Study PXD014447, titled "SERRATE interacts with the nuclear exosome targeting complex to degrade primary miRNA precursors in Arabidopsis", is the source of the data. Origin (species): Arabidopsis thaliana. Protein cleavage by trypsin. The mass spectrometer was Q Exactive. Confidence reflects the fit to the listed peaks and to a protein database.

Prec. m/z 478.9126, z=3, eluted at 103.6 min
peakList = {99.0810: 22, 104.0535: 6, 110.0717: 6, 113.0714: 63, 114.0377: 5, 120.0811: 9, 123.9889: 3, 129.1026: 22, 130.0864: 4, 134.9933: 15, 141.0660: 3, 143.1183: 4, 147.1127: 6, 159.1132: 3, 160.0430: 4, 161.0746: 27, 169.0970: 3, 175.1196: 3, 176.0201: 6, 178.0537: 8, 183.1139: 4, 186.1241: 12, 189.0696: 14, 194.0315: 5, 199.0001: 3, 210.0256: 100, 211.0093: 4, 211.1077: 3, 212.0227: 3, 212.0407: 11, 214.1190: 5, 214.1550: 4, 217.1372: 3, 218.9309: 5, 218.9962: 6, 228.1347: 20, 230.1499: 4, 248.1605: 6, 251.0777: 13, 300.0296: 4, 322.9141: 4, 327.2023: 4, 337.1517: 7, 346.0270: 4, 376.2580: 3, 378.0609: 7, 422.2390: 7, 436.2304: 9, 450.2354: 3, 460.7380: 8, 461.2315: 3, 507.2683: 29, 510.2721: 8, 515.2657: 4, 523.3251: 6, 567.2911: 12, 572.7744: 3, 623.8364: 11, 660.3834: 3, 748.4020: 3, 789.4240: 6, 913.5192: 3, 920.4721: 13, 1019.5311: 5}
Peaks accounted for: 161.0746 -> a2, 129.1026 -> y1-H2O, 189.0696 -> b2, 920.4721 -> y7, 567.2911 -> y9++, 623.8364 -> y10++, 120.0811 -> imm. F, 460.7380 -> y7++, 510.2721 -> y8++, 789.4240 -> y6, 147.1127 -> y1, 110.0717 -> imm. H, 248.1605 -> y2, 104.0535 -> imm. M, 523.3251 -> y4, 1019.5311 -> y8, 130.0864 -> y1-NH3, 327.2023 -> internal LNV, 515.2657 -> b5, 230.1499 -> y2-H2O, 376.2580 -> y3, 660.3834 -> y5
Candidates, best first:
1) GMLNVMEHFKTK (confidence 0.99)
Elemental formula: C63H103N17O17S2
Explained intensity: 30%